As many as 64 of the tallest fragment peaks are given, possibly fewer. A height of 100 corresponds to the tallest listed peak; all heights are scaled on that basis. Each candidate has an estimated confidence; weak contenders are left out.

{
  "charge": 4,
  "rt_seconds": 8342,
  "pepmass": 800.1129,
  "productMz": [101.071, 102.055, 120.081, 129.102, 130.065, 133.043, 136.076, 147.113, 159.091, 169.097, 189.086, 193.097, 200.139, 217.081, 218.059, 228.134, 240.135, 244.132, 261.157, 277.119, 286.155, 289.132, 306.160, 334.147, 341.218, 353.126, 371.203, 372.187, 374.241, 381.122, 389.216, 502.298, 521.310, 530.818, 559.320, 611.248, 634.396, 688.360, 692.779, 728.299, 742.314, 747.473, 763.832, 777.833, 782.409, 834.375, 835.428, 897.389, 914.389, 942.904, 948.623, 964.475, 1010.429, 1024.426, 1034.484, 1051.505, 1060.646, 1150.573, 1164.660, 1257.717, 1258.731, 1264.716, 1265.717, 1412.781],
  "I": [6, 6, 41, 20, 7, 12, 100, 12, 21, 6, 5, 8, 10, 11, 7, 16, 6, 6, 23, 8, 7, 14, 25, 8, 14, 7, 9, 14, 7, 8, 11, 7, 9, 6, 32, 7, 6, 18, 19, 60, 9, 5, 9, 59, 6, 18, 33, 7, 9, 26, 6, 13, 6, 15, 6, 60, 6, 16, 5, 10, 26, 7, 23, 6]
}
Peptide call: APM(+15.99)N(+0.98)GHC(+57.02)HLWYAVLC(+57.02)GYVSEFEGLQNK
Conf.: about even, 60%
Close rivals: APMN(+0.98)GHC(+57.02)HLW(+15.99)YAVLC(+57.02)GYVSEFEGLQNK (less likely, 20%); APMN(+0.98)GH(+15.99)C(+57.02)HLWYAVLC(+57.02)GYVSEFEGLQNK (less likely, 5%); APMN(+0.98)GHC(+57.02)H(+15.99)LWYAVLC(+57.02)GYVSEFEGLQNK (less likely, 5%)
Positional isomers that this scan does not fully resolve.
Protein match: Regulator of microtubule dynamics protein 2 (Rmdn2, Q8BSE0)
Location: 255-281
Protein's organism: Mus musculus
Precursor neutral mass: 3196.422 Da
Peak annotations (first sequence): 136.08 (immonium Y), 1051.51 (y9), 728.30 (b12 2+), 777.83 (b13 2+), 120.08 (immonium F), 835.43 (y7), 559.32 (y5), 942.90 (b16 2+), 261.16 (y2), 159.09 (immonium W), 129.10 (y1-H2O), 692.78 (b11 2+), 688.36 (y6), 834.38 (b14 2+), 1150.57 (y10), 1024.43 (b17 2+), 372.19 (y3-NH3), 964.48 (y8), 133.04 (immonium C(cam)), 147.11 (y1), 389.22 (y3), 217.08 (internal SE), 371.20 (y3-H2O), 914.39 (b15 2+), 277.12 (internal EF), 381.12 (internal C(+57.02)GY), 611.25 (b10 2+), 218.06 (internal C(+57.02)G), 502.30 (y4), 102.06 (immonium E), 169.10 (b2), 101.07 (immonium Q), 244.13 (y2-NH3), 1034.48 (y9-NH3), 189.09 (internal SE-CO)

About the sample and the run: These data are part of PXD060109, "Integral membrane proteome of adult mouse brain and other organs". The sample originates from Mus musculus. Sample details: genotype: wild type; material: lung; extract: integral membrane fraction (carbonate-extracted); time: adult. The peptides come from proteins digested with trypsin.